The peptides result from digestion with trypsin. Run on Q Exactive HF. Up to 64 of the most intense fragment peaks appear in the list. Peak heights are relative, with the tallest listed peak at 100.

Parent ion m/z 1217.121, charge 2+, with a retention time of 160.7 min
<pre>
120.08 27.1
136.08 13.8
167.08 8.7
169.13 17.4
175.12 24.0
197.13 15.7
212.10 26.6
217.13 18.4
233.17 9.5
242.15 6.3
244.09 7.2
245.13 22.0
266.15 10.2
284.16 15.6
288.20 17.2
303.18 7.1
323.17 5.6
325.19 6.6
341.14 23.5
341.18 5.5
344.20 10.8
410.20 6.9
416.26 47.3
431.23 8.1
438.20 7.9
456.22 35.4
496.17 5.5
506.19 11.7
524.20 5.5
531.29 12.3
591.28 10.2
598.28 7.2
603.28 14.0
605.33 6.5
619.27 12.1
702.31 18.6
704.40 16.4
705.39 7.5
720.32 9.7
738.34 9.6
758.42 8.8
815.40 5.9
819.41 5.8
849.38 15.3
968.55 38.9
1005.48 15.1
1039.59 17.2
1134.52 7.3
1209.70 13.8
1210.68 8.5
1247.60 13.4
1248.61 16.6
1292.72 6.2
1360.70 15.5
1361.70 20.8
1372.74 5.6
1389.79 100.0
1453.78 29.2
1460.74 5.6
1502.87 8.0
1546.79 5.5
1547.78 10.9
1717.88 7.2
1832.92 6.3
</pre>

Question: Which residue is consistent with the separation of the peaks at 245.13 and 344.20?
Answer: It works out to 99.07, which fits valine (V) (residue mass 99.07).

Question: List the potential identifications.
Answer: {"FPVSGDYTIPM[Oxidation]GLAPLNIDIQR": 0.90}

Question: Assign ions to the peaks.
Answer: imm(F) = 120.08; imm(Y) = 136.08; y1 = 175.12; a2 = 217.13; GLA internal = 242.15; b2 = 245.13; PVS-H2O internal = 266.15; PVS internal = 284.16; y2 = 303.18; PLN internal = 325.19; PVSG internal = 341.18; b3 = 344.20; y3 = 416.26; b4 = 431.23; y4 = 531.29; b6 = 603.28; PVSGDY internal = 619.27; y6 = 758.42; b8-H2O = 849.38; y8 = 968.55; y9 = 1039.59; y11 = 1209.70; y12-CH4SO = 1292.72; y13-CH4SO = 1389.79; y13 = 1453.78; y14-CH4SO = 1502.87

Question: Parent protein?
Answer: N-acetyltransferase domain-containing protein (PMI3113, B4F0S6, Proteus mirabilis), residues 218 to 239.